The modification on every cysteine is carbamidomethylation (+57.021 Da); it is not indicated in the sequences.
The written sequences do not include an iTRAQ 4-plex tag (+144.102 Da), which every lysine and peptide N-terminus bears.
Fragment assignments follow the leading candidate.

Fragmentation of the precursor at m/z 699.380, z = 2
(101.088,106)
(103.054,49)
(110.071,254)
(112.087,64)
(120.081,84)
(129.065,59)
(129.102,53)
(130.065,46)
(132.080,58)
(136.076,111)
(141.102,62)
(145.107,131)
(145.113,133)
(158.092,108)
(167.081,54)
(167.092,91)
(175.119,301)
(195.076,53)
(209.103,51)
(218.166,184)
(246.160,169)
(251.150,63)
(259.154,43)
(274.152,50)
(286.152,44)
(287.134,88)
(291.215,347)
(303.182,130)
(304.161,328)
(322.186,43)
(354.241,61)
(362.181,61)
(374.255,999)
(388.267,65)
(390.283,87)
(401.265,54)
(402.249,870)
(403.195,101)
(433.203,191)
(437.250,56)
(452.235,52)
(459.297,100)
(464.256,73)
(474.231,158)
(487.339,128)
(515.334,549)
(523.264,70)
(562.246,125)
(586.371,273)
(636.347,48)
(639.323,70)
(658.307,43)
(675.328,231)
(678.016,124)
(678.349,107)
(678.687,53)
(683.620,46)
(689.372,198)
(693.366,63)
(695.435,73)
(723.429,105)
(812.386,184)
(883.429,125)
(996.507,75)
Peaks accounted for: H immonium = 110.071 | R-NH3 immonium = 112.087 | y1-NH3 = 158.092 | y1 = 175.119 | int AH = 209.103 | a1 = 218.166 | b1 = 246.160 | int HL = 251.150 | y2-H2O = 286.152 | y2-NH3 = 287.134 | b2 = 303.182 | y2 = 304.161 | int LAH = 322.186 | a3 = 374.255 | b3 = 402.249 | y3 = 433.203 | a4 = 487.339 | b4 = 515.334 | y4 = 562.246 | b5 = 586.371 | y5-NH3 = 658.307 | y5 = 675.328 | a6 = 695.435 | b6 = 723.429 | y6 = 812.386 | y7 = 883.429 | y8 = 996.507
Proposed peptide: TGVLAHLEEER (almost certain)
Modified residues: only the fixed ones; Calculated monoisotopic mass: 1396.7432 Da; Explained intensity: 65%; Backbone bonds with an ion: 10 of 10; Protein: Myosin-11 (MYH11, P35749); Species: Homo sapiens; Residues whose order the peaks leave open: none

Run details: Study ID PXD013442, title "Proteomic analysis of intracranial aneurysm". The sample originates from Homo sapiens. The protein sample was treated with trypsin for digestion. Instrument: LTQ Orbitrap (fragmentation by HCD).